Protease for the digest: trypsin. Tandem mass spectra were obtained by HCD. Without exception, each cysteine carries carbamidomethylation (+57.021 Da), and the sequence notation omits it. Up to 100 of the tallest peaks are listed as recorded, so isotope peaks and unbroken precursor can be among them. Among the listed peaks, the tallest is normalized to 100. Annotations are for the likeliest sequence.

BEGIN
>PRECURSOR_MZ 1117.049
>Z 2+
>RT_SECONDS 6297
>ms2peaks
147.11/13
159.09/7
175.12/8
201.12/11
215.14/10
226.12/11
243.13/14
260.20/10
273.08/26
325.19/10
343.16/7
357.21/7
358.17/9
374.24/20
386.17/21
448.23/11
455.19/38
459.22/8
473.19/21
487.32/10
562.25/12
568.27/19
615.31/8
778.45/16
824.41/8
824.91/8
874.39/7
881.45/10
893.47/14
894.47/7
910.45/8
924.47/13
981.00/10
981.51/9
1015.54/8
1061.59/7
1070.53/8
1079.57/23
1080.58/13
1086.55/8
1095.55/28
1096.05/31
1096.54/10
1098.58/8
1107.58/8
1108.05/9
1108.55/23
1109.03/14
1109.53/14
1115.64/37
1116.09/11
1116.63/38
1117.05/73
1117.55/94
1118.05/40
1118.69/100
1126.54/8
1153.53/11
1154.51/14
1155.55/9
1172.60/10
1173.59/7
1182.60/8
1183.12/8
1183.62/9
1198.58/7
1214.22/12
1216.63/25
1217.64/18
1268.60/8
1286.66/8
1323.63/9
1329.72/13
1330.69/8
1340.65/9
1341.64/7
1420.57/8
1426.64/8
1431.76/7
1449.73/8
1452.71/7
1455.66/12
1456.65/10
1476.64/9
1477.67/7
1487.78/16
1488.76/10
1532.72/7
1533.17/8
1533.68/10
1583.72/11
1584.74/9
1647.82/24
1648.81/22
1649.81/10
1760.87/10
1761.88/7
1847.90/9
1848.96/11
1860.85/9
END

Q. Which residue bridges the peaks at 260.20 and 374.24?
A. Gap: 114.04 | Match: asparagine (N) | Residue mass: 114.04

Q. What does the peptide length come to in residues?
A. 19 residues in total.

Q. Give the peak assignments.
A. 147.11 y1; 260.20 y2; 374.24 y3; 487.32 y4; 778.45 y6; 893.47 y7; 1079.57 y9; 1216.63 y10; 1329.72 y11; 1487.78 y13; 1647.82 y14; 824.41 y14(2+); 1760.87 y15; 1847.90 y16; 924.47 y16(2+); 981.00 y17(2+); 273.08 b2; 386.17 b3; 473.19 b4; 1154.51 b10; 1340.65 b12; 1455.66 b13; 1583.72 b14; 357.21 y3-NH3; 455.19 b4-H2O; 568.27 b5-H2O; 1323.63 b12-NH3; 358.17 a3; 1126.54 a10; 1108.05 precursor-H2O(2+); 1108.55 precursor-NH3(2+); 1117.05 precursor(2+); 201.12 internal-LS; 215.14 internal-TL; 343.16 internal-VDQ; 824.91 y14(2+) 13C; 894.47 y7 13C; 981.51 y17(2+) 13C; 1080.58 y9 13C; 1117.55 precursor(2+) 13C; 1118.05 precursor(2+) 13C2; 1217.64 y10 13C; 1341.64 b12 13C; 1456.65 b13 13C; 1648.81 y14 13C; 1649.81 y14 13C2; 1761.88 y15 13C

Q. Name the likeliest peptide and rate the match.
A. (+43.01)-NDLSICGTLHSVDQYLNIK [99%]

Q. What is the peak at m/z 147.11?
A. The peak at m/z 147.11 is y1: the last residue (K), charge 1+.

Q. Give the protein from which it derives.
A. U6 snRNA-associated Sm-like protein LSm2 (LSM2, Q9Y333), residues 21 to 39.

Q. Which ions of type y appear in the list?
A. y1, y2, y3, y4, y6, y7, y9, y10, y11, y13, y14, y15, y16 and y17.